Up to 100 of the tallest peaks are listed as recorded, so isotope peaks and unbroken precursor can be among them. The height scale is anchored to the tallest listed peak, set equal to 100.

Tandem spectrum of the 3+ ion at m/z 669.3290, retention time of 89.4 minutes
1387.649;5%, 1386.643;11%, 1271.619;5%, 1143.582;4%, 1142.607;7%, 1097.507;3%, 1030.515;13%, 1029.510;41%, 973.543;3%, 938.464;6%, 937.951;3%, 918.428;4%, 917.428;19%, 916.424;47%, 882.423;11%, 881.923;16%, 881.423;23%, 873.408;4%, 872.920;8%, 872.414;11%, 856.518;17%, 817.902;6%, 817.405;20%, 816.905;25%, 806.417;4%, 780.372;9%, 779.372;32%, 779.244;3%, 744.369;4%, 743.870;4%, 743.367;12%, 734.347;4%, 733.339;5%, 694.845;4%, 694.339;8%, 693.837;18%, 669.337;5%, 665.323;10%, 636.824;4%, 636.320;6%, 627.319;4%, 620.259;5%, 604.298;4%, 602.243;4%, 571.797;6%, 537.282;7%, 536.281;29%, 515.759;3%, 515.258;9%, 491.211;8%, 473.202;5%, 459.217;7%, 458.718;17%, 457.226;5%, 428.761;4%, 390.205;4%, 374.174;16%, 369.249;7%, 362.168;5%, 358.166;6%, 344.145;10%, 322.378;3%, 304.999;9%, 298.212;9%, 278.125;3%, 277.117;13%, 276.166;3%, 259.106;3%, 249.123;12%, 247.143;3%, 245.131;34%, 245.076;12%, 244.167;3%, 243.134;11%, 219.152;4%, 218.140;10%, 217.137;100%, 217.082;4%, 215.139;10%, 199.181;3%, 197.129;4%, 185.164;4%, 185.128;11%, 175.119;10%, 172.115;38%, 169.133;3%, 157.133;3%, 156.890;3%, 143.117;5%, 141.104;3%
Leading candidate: no peptide assigned
Neutral mass: 2004.965 Da

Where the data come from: Digest: trypsin. Fragment spectra were generated by HCD and measured on Q Exactive HF-X.